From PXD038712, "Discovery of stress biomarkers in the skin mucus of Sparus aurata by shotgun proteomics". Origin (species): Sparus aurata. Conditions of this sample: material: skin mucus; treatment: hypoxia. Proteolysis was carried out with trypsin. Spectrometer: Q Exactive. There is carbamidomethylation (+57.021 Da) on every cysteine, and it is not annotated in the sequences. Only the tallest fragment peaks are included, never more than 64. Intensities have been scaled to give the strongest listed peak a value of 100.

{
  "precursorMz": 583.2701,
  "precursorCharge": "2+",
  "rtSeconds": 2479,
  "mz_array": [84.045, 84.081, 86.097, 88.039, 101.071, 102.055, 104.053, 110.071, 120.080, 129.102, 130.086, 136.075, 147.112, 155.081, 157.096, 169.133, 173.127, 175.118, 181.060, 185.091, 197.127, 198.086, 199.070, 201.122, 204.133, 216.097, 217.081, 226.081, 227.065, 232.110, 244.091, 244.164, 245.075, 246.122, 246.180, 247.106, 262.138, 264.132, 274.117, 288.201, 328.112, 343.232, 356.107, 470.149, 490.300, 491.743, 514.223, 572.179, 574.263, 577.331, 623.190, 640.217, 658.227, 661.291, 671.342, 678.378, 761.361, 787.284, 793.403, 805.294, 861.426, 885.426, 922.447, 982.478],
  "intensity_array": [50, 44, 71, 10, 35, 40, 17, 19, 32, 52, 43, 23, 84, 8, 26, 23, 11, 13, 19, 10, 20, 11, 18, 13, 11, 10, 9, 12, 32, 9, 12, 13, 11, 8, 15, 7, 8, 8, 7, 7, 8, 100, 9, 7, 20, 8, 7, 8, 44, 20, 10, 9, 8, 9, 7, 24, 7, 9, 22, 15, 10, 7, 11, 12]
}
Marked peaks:
147.112  y1 +K
246.180  y2 +V
343.232  y3 +P
490.300  y4 +F
577.331  y5 +S
678.378  y6 +T
793.403  y7 +D
922.447  y8 +E
244.091  b2 +QD
129.102  y1-H2O
130.086  y1-NH3
226.081  b2-H2O
227.065  b2-NH3
356.107  b3-NH3
470.149  b4-H2O
572.179  b5-NH3
658.227  b6-H2O
805.294  b7-H2O
101.071  a1
216.097  a2
574.263  precursor-H2O(2+)
169.133  int PV-CO
197.127  int PV
199.070  int DT-H2O
217.081  int DT
245.075  int DE
84.045  E-H2O immonium
84.081  K-NH3 immonium
88.039  D immonium
102.055  E immonium
120.080  F immonium
Peptide: QDEDTSFPVK
Estimated probability: 99%
Modifications: none
Formula: C50H76N12O20
Calculated monoisotopic mass: 1164.5299 Da
Error: -3.6 ppm
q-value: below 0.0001
Source protein: Clustered mitochondria protein homolog (si:ch211-166a6.5, A0A671VX12)
Taxon: Sparus aurata
Measured neutral mass: 1164.526 Da
Order not shown by the fragments: Q1-D2